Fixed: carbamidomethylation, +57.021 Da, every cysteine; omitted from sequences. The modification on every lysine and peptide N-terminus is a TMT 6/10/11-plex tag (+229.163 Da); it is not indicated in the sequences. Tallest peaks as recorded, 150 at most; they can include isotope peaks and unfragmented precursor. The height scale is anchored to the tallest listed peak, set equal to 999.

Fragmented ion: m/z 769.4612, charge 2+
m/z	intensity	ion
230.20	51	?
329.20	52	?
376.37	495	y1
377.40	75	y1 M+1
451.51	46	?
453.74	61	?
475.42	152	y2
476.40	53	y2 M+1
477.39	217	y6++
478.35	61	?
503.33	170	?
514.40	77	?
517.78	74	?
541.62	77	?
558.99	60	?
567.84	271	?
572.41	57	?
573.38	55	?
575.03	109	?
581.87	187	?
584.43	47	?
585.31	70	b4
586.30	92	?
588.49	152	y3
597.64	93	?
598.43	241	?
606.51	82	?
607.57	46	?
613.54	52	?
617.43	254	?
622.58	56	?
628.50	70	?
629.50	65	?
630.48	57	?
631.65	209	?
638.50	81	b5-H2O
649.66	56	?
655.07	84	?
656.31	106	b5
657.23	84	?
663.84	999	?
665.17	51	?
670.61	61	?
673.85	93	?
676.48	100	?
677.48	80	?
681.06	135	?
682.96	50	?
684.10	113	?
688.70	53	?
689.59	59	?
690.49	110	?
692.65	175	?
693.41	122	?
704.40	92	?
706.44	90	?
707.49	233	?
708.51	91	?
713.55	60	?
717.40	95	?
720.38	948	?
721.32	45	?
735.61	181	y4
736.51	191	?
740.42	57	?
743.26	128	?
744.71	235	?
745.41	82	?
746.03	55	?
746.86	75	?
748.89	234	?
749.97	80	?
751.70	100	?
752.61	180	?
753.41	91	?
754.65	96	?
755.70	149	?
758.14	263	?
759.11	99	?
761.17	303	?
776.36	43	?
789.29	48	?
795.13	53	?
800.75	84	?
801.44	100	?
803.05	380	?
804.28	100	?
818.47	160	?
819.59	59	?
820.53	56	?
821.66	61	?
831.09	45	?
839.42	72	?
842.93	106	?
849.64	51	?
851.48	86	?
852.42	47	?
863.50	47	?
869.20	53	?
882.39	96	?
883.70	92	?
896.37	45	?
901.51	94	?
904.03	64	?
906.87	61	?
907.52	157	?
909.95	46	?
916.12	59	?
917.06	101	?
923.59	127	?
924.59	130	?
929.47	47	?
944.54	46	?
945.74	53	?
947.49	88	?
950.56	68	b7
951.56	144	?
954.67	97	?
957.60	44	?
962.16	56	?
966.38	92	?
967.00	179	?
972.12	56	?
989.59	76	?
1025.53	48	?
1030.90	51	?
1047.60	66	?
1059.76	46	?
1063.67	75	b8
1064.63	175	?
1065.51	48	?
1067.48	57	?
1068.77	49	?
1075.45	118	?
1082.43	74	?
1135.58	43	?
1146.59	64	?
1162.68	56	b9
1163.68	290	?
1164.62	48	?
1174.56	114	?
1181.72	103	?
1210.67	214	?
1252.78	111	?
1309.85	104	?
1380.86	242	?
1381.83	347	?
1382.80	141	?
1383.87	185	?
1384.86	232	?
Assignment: GPSNAFFLVK [0.90]
Modified residues: only the fixed ones | Formula: C68[13C]8H118N14[15N]2O17 | Intensity explained: 10% | Backbone bonds with an ion: 6 of 9 | Order not fixed by the main ion series: G1-N4

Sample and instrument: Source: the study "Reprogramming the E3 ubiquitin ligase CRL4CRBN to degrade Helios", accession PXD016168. The sample was obtained from Homo sapiens. Enzyme: trypsin. How were the spectra acquired? On Orbitrap Fusion Lumos, using CID. Fragments were measured at unit resolution, so match them within 0.5 m/z.